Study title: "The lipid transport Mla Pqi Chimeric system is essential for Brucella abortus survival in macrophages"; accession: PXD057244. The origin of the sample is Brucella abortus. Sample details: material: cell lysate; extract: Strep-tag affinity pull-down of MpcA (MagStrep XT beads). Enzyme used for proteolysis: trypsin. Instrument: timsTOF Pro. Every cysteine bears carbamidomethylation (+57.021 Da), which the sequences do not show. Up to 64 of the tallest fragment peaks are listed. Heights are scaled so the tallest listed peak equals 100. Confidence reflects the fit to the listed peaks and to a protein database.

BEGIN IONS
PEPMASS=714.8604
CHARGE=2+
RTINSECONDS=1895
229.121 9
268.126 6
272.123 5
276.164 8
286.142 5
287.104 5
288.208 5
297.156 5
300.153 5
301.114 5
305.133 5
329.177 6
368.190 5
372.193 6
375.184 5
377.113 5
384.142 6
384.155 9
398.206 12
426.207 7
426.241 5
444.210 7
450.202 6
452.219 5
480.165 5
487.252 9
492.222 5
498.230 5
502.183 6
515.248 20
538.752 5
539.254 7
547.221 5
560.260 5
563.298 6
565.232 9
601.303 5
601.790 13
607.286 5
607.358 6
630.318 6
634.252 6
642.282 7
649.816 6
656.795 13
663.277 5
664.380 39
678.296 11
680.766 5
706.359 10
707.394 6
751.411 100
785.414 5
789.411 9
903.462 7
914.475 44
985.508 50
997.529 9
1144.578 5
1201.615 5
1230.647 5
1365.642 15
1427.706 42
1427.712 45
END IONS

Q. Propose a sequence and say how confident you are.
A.
#1 LDGGTAYSGAFITR: 99%

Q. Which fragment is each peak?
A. 276.164 = y2 +TR, 607.358 = y5 +AFI, 664.380 = y6 +G, 751.411 = y7 +S, 914.475 = y8 +Y, 985.508 = y9 +A, 229.121 = b2 +LD, 286.142 = b3 +G, 444.210 = b5 +GT, 515.248 = b6 +A, 487.252 = a6

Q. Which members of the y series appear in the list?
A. y2, y5, y6, y7, y8 and y9.

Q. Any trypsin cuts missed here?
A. The peptide contains none.

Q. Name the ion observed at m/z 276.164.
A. At m/z 276.164: y2, corresponding to the last 2 residues (TR), charge 1+.